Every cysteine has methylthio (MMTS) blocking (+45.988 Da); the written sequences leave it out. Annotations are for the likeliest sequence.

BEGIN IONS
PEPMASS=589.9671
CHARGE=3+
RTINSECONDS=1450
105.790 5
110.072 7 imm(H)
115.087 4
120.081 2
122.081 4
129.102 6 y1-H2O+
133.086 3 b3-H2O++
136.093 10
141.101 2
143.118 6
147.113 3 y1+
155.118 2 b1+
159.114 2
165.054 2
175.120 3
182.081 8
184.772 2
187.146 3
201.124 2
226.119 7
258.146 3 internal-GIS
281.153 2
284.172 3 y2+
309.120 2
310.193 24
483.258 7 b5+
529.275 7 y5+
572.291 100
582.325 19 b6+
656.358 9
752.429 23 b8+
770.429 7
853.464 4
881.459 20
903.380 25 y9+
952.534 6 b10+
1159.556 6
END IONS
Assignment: [+26.0157]-KAGAEVIGISGDDSASHK, favoured
Observed mass: 1766.879 Da

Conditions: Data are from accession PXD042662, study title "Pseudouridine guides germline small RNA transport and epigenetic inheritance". The sample originates from Arabidopsis thaliana. Recorded for this sample: extract: anti-GFP immunoprecipitation. The digestion used trypsin. The data come from Orbitrap Exploris 480.